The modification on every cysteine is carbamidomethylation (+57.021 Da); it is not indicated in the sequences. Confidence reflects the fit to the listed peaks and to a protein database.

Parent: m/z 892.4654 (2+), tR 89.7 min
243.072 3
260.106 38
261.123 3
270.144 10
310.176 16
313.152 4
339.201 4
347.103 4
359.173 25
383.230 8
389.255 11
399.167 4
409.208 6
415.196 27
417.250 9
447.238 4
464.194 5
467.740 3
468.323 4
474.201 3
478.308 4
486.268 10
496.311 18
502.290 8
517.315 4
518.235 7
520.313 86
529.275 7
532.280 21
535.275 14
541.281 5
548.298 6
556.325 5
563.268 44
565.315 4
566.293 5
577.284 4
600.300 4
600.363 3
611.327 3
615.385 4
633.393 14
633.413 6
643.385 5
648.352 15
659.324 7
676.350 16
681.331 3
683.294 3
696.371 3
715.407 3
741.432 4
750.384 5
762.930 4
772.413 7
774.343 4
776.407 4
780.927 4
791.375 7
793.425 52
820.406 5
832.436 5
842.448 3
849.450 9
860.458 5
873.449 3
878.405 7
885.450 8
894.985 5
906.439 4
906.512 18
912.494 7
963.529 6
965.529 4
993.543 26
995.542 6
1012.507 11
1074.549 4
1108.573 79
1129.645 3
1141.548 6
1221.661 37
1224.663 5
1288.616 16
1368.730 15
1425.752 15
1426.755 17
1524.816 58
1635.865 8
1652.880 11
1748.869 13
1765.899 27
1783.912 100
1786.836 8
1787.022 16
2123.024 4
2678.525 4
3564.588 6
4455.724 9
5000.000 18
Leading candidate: MQVGFIDSICLPLYK
Probability: 0.99
Mods: only the fixed ones
Formula: C82H130N18O22S2
Theoretical neutral mass: 1782.9049 Da
Peak annotations: y2+ (310.176), y4+ (520.313), y5+ (633.393), y6+ (793.425), y7+ (906.512), y8+ (993.543), y9+ (1108.573), y10+ (1221.661), y10++ (611.327), y11+ (1368.730), y12+ (1425.752), y13+ (1524.816), y14+ (1652.880), b2+ (260.106), b3+ (359.173), b5+ (563.268), b6+ (676.350), b7+ (791.375), b8+ (878.405), y6-NH3+ (776.407), y14-NH3+ (1635.865), b4-NH3+ (399.167), b6-NH3+ (659.324), b7-NH3+ (774.343), a6+ (648.352), precursor+ (1783.912), internal VGFI (417.250), y12+ isotope (1426.755)

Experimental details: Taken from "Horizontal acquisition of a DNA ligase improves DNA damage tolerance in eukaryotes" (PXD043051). The biological material was derived from Adineta vaga. The proteins had been digested by trypsin. Data acquired on timsTOF Pro.